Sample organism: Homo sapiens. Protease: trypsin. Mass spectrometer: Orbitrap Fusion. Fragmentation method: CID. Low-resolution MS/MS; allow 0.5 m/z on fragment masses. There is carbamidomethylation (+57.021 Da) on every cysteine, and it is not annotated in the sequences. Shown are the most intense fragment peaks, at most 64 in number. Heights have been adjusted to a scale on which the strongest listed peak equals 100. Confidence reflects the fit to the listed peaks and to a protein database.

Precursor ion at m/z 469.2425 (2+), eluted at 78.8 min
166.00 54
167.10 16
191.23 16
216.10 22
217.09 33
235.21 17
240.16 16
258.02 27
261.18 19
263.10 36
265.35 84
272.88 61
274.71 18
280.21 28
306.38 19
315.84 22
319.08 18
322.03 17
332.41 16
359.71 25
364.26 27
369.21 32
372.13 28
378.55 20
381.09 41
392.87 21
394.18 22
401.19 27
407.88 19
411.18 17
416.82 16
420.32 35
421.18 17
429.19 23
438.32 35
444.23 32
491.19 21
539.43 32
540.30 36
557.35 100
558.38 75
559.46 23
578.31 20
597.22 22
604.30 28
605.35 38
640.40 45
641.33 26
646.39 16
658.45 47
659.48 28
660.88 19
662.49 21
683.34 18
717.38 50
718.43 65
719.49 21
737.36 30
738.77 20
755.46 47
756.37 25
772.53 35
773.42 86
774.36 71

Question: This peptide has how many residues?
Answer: It contains 7 residues.

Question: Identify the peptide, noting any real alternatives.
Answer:
- KEWLTNF: 98%

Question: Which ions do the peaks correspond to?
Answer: b(4) 557.35, y(1) 166.00, b(5) 658.45, y(3) 381.09, b(6) 772.53, b(3) 444.23, y(2) 280.21, b(2) 258.02, b(2)-H2O 240.16